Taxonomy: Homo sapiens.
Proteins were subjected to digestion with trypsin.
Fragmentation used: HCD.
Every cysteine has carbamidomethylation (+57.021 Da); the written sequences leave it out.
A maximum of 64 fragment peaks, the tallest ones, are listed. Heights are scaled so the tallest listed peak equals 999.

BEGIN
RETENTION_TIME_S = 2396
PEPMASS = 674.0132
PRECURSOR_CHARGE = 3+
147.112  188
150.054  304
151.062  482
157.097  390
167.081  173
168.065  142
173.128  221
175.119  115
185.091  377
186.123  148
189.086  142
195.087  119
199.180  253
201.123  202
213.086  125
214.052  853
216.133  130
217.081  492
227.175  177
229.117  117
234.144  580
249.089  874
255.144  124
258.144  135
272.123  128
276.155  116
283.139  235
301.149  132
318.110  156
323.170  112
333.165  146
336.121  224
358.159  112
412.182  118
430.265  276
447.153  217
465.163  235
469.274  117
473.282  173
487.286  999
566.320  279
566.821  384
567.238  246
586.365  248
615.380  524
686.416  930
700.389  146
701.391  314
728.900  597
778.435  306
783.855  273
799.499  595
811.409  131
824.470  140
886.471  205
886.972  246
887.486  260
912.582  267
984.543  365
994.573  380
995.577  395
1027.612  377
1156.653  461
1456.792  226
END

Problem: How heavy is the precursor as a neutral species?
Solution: In daltons, 2019.018, from (m/z − 1.00728) × 3.

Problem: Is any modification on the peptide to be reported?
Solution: Yes, specifically oxidation on M2.

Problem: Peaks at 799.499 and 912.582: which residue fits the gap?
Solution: The peaks are 113.083 apart, matching leucine or isoleucine (L/I) with residue mass 113.084.

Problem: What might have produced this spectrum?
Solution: TM[+15.9949]SEVGGSVEDLIAKGPVSK [0.99]

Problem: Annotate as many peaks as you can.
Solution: y1 147.112, internal-VG 157.097, b2-CH4SO 185.091, internal-KG 186.123, internal-SE-CO 189.086, internal-LI-CO 199.180, internal-EV-CO 201.123, y2-H2O 216.133, internal-SE 217.081, internal-LI 227.175, internal-EV 229.117, y2 234.144, b2 249.089, b3-CH4SO 272.123, internal-VGGS 301.149, b3-H2O 318.110, b3 336.121, internal-EDL 358.159, y4 430.265, b4-H2O 447.153, b4 465.163, y5-H2O 469.274, y5 487.286, y6 615.380, y7 686.416, y14^2+ 700.389, y15^2+ 728.900, y16^2+ 778.435, y8 799.499, y18^2+ 886.471, y18^2+ isotope 886.972, y9 912.582, y10 1027.612, y11 1156.653, y15 1456.792

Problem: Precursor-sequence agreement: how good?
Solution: Theoretical m/z = 674.0138, thus error = -0.8 ppm.

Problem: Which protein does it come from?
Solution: Cathepsin D (CTSD, P07339), residues 35 to 54.